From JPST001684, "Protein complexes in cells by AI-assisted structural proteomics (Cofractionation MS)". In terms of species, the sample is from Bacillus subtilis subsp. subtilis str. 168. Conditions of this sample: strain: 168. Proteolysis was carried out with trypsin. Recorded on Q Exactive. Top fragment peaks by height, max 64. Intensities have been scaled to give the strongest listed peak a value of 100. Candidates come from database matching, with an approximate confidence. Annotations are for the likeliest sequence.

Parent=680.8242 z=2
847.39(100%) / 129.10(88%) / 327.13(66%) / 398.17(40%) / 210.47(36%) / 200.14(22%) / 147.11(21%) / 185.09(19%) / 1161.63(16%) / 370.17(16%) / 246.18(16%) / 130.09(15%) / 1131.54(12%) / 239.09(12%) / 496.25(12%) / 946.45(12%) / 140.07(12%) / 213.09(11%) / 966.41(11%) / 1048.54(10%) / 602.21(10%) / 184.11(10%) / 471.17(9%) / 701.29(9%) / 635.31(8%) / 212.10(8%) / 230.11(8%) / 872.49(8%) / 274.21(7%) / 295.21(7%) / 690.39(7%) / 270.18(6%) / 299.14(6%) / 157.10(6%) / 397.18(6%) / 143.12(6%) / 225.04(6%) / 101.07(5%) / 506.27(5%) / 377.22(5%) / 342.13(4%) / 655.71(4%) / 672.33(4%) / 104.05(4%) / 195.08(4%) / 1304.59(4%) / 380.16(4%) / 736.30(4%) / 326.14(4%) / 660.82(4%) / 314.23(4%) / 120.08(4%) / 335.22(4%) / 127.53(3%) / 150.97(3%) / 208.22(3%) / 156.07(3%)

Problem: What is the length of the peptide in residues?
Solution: 13 residues in total.

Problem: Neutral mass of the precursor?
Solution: 1359.634 Da; that is (m/z − 1.00728) times 2.

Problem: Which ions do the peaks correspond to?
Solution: 147.11 = y1 +K, 246.18 = y2 +V, 377.22 = y3 +M, 506.27 = y4 +E, 635.31 = y5 +E, 847.39 = y7 +PD, 946.45 = y8 +V, 1131.54 = y11 +GGA, 230.11 = b2 +QT, 129.10 = y1-H2O, 130.09 = y1-NH3, 212.10 = b2-H2O, 213.09 = b2-NH3, 326.14 = b4-H2O, 327.13 = b4-NH3, 397.18 = b5-H2O, 398.17 = b5-NH3, 496.25 = b6-H2O, 101.07 = a1, 342.13 = internal PDE, 471.17 = internal PDEE, 602.21 = internal PDEEM, 701.29 = internal PDEEMV, 104.05 = Imm-M

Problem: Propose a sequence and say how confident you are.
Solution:
1. QTGGAVPDEEMVK | secure

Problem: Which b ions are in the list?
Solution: b2.